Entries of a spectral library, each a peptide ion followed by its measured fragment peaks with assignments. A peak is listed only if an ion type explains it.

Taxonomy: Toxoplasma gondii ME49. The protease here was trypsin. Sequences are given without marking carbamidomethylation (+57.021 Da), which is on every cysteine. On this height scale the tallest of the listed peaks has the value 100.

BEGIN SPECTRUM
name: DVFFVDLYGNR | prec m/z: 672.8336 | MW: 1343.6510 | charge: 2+
m/e          int          Ion
1130.57      52           y_9
983.49       74           y_8
836.42       100          b_7
737.36       97           y_6
622.33       33           y_5
509.24       46           b_4
362.17       57           b_3
346.18       22           y_3
329.16       13           y_3-17
295.14       35           int. FF
267.15       28           int. FF-28
229.12       11           int. DL
215.11       49           b_2
187.11       68           a_2
175.12       12           y_1
END SPECTRUM
Match confidence: 99%

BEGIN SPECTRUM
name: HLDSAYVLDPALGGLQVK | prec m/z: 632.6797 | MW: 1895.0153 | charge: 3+
m/e          int          Ion
1182.58      12           b_11
1110.65      7            y_11
1014.49      50           b_9
997.57       29           y_10
899.46       14           b_8
882.54       100          y_9
871.47       5            y_17-17^2+
786.38       87           b_7
785.49       23           y_8
768.37       7            b_7-18
758.38       10           a_7
714.45       42           y_7
687.31       95           b_6
659.32       8            a_6
601.36       71           y_6
506.23       6            b_5-18
450.23       5            b_8^2+
441.77       61           y_9^2+
437.17       5            int. DSAY
393.69       16           b_7^2+
366.18       5            b_3
328.19       15           int. VLD
251.15       12           b_2
185.13       7            int. AL
169.10       17           int. PA
147.11       8            y_1
END SPECTRUM
Match confidence: 99%

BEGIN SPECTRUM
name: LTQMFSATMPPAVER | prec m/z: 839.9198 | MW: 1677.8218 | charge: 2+
m/e          int          Ion
1336.64      65           y_12
1205.60      50           y_11
1058.54      100          y_10
971.50       40           y_9
799.41       46           y_7
668.37       99           y_6
474.23       31           b_4
343.20       39           b_3
325.19       47           b_3-18
END SPECTRUM
Match confidence: 99%